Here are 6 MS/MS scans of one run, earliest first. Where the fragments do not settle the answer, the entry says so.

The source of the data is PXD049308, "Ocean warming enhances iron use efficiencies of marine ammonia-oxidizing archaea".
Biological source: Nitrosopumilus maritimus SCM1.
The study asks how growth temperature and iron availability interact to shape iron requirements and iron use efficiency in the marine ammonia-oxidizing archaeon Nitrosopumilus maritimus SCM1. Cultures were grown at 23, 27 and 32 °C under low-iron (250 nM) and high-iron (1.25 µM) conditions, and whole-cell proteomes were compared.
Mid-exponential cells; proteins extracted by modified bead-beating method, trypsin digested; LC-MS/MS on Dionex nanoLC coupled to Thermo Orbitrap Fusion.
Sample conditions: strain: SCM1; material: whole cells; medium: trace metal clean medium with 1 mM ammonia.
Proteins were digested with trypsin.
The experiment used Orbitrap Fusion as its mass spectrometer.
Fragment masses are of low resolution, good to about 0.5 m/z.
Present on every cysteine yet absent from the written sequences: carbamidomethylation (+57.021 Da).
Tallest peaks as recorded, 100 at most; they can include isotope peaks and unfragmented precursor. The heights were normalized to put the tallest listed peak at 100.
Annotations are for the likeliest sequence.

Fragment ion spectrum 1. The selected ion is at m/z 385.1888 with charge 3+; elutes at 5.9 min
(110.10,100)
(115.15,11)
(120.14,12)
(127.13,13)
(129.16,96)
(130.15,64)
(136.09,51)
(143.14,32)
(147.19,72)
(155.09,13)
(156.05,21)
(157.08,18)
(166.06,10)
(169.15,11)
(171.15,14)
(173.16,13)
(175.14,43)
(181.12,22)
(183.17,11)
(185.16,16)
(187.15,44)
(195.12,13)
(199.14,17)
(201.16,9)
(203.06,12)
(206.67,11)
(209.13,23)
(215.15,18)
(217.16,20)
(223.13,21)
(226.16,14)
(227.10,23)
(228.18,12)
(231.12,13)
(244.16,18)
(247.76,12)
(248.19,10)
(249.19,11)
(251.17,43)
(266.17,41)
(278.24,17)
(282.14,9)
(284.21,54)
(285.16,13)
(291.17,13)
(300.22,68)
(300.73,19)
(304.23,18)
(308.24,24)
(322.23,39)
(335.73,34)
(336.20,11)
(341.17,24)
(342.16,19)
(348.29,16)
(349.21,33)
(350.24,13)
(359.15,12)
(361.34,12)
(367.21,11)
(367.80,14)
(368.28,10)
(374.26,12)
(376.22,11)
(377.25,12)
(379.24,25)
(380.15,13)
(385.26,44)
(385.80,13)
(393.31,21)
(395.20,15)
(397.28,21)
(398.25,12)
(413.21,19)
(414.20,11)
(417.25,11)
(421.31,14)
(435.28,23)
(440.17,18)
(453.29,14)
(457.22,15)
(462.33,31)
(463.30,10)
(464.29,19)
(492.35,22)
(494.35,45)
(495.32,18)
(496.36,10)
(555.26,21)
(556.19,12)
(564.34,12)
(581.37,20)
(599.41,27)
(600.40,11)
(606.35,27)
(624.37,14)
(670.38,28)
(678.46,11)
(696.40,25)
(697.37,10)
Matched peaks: 110.10 imm H | 129.16 y1-H2O | 147.19 y1 | 244.16 b2 | 266.17 y2-H2O or y7+++ | 284.21 y2 | 359.15 b3 | 397.28 y3 | 494.35 y4 | 495.32 y4 isotope | 581.37 y5 | 696.40 y6 | 697.37 y6 isotope
Ranked matches:
* QDDVDSPIHK | very high, 99%
Precursor neutral mass: 1152.545 Da

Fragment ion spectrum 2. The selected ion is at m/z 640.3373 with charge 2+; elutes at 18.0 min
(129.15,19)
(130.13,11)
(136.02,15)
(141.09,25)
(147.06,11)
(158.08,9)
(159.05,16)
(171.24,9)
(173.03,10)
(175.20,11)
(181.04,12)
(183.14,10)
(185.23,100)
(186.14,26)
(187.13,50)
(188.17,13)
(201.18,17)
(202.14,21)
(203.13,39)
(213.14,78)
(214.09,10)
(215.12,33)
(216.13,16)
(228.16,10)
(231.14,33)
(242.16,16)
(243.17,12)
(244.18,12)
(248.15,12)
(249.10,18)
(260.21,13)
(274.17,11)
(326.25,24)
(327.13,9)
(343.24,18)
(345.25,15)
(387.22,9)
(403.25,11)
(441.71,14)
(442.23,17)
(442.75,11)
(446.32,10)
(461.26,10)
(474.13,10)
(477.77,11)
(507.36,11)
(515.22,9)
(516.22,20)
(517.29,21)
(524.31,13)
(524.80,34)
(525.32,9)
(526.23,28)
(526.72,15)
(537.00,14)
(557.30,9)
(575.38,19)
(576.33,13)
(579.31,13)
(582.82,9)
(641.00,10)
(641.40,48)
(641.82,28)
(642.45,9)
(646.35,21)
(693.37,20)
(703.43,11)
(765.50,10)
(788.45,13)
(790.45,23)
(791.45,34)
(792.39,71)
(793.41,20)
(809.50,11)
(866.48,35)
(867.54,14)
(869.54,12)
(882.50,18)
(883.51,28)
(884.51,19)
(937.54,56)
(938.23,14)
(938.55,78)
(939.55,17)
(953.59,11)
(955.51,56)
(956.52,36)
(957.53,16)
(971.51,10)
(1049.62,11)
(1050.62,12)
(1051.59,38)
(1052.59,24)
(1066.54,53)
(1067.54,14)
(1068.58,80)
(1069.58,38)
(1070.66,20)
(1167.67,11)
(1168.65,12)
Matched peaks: 158.08 y1-NH3 | 175.20 y1 | 187.13 a2 | 215.12 b2 | 274.17 y2 | 326.25 b3-NH3 | 343.24 b3 | 403.25 y3 | 474.13 y4 | 575.38 y5 | 703.43 y6 | 788.45 b7-H2O | 790.45 y7 | 937.54 y8
Ranked matches:
* TLQFSQTAEVR | high, 90%
Precursor neutral mass: 1278.660 Da

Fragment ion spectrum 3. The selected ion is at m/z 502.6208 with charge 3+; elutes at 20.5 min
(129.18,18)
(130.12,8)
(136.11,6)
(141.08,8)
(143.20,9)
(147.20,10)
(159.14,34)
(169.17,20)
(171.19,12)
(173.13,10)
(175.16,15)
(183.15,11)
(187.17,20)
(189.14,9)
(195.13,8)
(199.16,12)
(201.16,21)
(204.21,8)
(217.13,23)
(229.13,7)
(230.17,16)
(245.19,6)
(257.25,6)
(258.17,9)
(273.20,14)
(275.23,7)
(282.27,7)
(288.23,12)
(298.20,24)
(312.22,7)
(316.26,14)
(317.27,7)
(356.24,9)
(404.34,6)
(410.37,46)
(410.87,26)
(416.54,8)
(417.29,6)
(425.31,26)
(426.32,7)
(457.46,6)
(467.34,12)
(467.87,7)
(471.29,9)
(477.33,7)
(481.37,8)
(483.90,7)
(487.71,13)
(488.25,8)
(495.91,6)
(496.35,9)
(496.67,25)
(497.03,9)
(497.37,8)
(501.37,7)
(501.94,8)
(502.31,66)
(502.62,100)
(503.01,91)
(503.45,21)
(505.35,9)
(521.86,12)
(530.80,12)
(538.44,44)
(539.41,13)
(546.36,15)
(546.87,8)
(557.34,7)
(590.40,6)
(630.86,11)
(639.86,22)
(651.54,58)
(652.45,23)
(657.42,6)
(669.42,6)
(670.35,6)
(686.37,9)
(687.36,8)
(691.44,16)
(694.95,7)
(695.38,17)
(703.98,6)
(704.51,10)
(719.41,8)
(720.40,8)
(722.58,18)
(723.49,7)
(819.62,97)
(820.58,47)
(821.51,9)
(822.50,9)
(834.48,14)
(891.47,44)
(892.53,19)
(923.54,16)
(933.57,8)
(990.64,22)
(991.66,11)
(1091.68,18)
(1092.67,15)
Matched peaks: 159.14 a2 | 169.17 b2-H2O | 175.16 y1 | 187.17 b2 | 288.23 y2 or a3 | 298.20 b3-H2O | 316.26 b3 | 410.37 y7++ | 425.31 y3 | 426.32 y3 isotope | 467.34 y8++ | 495.91 y9++ | 497.03 prec-H2O+++ | 538.44 y4 | 539.41 y4 isotope | 546.36 y10++ | 651.54 y5 | 652.45 y5 isotope | 657.42 b13-H2O++ | 669.42 b7-H2O | 670.35 b7-NH3 | 694.95 y13-H2O++ | 703.98 y13++ | 722.58 y6 | 723.49 y6 isotope | 819.62 y7 | 820.58 y7 isotope | 933.57 y8 | 990.64 y9 | 991.66 y9 isotope | 1091.68 y10 | 1092.67 y10 isotope
Ranked matches:
* VSEVTGNPAIIHIR | very high, 99%
Precursor neutral mass: 1504.841 Da

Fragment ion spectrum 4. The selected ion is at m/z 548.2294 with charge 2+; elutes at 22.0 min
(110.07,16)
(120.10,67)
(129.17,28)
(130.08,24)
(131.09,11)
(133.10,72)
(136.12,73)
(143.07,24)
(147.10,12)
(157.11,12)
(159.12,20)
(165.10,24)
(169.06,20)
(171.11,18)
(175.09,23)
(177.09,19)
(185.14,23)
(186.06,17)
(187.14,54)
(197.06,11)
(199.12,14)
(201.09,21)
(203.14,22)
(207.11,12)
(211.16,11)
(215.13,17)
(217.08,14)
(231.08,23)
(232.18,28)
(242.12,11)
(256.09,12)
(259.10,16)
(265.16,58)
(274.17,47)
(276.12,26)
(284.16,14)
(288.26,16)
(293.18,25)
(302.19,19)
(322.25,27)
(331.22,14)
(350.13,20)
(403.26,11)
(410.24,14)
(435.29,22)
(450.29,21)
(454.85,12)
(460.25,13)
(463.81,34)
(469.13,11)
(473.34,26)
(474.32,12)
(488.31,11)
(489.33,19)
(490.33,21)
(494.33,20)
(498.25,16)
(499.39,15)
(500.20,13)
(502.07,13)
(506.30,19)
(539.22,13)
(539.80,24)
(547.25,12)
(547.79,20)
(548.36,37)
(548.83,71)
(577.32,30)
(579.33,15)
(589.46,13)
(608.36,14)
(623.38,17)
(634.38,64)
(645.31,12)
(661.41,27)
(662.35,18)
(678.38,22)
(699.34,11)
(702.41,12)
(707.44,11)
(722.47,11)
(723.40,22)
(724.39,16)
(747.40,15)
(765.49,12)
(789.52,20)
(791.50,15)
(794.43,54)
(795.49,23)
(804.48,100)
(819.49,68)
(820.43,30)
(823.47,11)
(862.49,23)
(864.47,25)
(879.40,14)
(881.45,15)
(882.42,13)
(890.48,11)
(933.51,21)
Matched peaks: 120.10 imm F | 159.12 imm W | 175.09 y1 | 232.18 y2 | 274.17 a2 | 284.16 b2-H2O | 302.19 b2 | 488.31 b4 | 494.33 y4 | 539.22 prec-H2O++ | 608.36 y5 | 723.40 y6 | 794.43 y7 | 795.49 y7 isotope | 864.47 b7
Ranked matches:
* DWADNFDGR | high, 90%
Precursor neutral mass: 1094.444 Da

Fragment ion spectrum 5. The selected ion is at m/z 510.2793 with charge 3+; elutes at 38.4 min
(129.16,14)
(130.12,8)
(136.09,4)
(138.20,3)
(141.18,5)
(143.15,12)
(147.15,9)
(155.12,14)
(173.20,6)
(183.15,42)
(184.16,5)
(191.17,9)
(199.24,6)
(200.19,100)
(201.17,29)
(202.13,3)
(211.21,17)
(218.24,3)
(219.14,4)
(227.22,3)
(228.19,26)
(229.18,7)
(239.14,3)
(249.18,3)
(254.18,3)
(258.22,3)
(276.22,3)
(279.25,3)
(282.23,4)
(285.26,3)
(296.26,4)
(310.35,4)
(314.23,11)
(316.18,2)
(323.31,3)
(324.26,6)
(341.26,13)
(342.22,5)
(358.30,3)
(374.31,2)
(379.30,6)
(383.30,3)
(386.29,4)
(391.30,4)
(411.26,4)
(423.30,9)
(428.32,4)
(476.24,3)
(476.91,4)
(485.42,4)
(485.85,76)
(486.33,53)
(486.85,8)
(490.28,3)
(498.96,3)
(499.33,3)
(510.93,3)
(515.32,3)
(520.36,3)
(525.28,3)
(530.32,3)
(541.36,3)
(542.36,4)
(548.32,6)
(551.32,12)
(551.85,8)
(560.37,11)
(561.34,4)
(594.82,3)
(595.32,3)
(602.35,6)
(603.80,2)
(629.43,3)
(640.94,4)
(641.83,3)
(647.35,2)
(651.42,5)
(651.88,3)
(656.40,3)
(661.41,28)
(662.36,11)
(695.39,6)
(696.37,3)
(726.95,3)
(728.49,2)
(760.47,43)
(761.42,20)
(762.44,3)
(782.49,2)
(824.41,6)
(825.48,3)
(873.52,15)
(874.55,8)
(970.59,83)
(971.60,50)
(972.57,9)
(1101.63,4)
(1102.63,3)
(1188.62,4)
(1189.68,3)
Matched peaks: 129.16 y1-H2O | 147.15 y1 | 200.19 a2 | 211.21 b2-NH3 | 228.19 b2 | 258.22 y2-H2O | 276.22 y2 | 341.26 b3 | 411.26 b4-NH3 | 423.30 y3 | 428.32 b4 | 541.36 b5-H2O | 551.32 y9++ | 560.37 y4 | 561.34 y4 isotope | 594.82 y10++ | 651.42 y11++ | 656.40 b6 | 661.41 y5 | 662.36 y5 isotope | 760.47 y6 | 761.42 y6 isotope | 873.52 y7 | 874.55 y7 isotope | 970.59 y8 | 971.60 y8 isotope | 1101.63 y9 | 1102.63 y9 isotope | 1188.62 y10 | 1189.68 y10 isotope
Ranked matches:
* NLLSMPIVTHFEK | very high, 99%
Precursor neutral mass: 1527.816 Da

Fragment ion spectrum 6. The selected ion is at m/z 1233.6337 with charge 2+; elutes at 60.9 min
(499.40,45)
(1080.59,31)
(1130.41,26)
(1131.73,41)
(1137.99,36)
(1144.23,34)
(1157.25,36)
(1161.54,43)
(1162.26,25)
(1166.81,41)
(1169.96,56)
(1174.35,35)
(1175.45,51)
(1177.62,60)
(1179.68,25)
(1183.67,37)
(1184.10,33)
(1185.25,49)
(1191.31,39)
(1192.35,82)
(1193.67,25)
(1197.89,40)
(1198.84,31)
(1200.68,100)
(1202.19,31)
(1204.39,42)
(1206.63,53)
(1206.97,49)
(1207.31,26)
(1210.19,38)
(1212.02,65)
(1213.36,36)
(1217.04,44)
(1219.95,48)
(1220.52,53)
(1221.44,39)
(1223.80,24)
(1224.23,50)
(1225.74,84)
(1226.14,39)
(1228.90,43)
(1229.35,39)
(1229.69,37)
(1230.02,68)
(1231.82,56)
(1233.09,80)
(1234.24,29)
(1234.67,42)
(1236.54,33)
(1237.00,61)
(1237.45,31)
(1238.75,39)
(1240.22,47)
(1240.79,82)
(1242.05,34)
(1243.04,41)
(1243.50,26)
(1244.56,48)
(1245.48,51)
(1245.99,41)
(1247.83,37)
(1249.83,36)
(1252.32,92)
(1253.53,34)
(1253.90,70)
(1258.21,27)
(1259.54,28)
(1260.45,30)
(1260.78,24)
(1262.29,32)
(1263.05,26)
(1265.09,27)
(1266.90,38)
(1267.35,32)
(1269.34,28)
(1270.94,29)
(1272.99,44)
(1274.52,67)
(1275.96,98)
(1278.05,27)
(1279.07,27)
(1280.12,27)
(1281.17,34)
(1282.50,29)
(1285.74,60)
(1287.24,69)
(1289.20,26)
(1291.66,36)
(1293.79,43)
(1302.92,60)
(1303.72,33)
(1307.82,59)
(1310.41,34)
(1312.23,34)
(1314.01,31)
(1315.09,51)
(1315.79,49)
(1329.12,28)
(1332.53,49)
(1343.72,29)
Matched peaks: 499.40 y4
Ranked matches:
* YSNESDSNELLYLLNLVPINR | low, 60%
Precursor neutral mass: 2465.253 Da